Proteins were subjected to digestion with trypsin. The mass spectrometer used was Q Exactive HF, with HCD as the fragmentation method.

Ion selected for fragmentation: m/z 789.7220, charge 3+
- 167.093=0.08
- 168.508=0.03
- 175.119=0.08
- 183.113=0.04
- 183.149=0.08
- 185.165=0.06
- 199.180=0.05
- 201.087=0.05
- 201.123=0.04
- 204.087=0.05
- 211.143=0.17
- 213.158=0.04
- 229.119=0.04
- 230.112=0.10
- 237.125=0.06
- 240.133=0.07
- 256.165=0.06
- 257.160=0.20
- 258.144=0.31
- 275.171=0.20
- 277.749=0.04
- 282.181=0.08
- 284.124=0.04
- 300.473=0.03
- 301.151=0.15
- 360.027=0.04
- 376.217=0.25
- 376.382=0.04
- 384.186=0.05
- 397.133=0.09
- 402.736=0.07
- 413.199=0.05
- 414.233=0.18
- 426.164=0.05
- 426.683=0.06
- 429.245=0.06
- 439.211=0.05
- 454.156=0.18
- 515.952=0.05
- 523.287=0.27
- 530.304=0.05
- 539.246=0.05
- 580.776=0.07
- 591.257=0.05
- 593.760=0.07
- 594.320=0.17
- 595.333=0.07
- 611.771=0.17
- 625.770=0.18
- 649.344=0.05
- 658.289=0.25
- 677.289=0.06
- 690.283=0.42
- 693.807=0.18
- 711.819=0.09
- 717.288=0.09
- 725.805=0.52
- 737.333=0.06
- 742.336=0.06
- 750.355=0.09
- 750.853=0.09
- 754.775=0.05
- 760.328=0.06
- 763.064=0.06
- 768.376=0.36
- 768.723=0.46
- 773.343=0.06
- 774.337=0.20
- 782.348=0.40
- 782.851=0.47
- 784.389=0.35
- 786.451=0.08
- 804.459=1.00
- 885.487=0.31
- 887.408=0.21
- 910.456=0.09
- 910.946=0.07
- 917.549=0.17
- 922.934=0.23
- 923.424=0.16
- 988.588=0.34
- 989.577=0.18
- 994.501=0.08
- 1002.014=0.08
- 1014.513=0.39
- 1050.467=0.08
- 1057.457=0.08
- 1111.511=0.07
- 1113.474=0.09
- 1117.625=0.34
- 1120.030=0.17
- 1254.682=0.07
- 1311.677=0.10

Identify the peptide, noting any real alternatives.
KGDTFSC[+71.0371]M[+15.9949]VGHEALPLAFTQK
How sure: 99%
Next best: none

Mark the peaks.
804.459 [y7], 725.805 [b13(2+)], 782.851 [b14(2+) 13C], 690.283 [b12(2+)], 782.348 [b14(2+)], 988.588 [y9], 1117.625 [y10], 258.144 [y2-NH3], 523.287 [y4], 376.217 [y3], 922.934 [b17(2+)], 887.408 [b16(2+)], 257.160 [y2-H2O], 275.171 [y2], 625.770 [b11(2+)], 594.320 [y5], 1120.030 [y20(2+)], 211.143 [internal LP], 917.549 [y8], 301.151 [b3], 230.112 [internal TQ], 717.288 [b13-NH3(2+)], 1113.474 [b10], 282.181 [internal ALP], 183.149 [internal LP-CO], 786.451 [y7-H2O], 402.736 [y7(2+)], 1254.682 [y11], 1111.511 [y20-NH3(2+)], 773.343 [b14-H2O(2+)], 384.186 [b4-H2O], 201.087 [internal EA], 284.124 [b3-NH3]

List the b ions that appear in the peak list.
b3, b10, b11, b12, b13, b14, b16 and b17.

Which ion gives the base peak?
The ion y7 accounts for m/z 804.459: the last 7 residues (PLAFTQK), charge 1+.

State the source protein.
Immunoglobulin heavy constant alpha 1 (IGHA1, P01876), residues 307 to 327.